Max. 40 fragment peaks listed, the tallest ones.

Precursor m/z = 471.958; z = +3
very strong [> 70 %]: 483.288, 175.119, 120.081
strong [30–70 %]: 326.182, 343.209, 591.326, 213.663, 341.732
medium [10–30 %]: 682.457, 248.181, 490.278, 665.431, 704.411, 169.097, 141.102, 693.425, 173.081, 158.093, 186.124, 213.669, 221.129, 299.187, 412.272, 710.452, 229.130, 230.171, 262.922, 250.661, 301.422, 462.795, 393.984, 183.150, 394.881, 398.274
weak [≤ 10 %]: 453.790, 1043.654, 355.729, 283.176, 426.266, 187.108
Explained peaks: {"y1": 175.119, "y3": 343.209, "y4": 490.278, "y5": 591.326, "y6": 704.411, "b3++": 250.661, "b4++": 299.187, "b5": 710.452, "b5++": 355.729, "b6++": 412.272, "b7++": 462.795, "y1-NH3": 158.093, "y2-NH3": 229.130, "y3-NH3": 326.182, "b2-NH3": 426.266, "b3-NH3": 483.288, "b5-NH3": 693.425, "b7-H2O++": 453.790, "a5": 682.457, "PA-CO internal": 141.102, "PA internal": 169.097, "imm. F": 120.081, "cleaved tag": 230.171}
Assignment: [TMT6plex]-RGGPILTFPAR (confidence 99%)
Chemical formula: C62[13C]4H109N18[15N]O15 | Monoisotopic mass: 1412.8455 Da | Cleavages seen: 7 of 10 | Precursor neutral mass: 1412.852 Da | Order not shown by the fragments: R1-G3, P9-A10

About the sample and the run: Sample: Mus musculus. The sample: run type: fraction series; material: hippocampus; time: 12 months of age; extract: RIPA-insoluble fraction (8 M urea, 2% SDS); tmt mix: wild type and N40K transgenic; fraction: 15. Proteolytic enzyme: trypsin. Mass spectrometer Q Exactive HF, fragmentation HCD.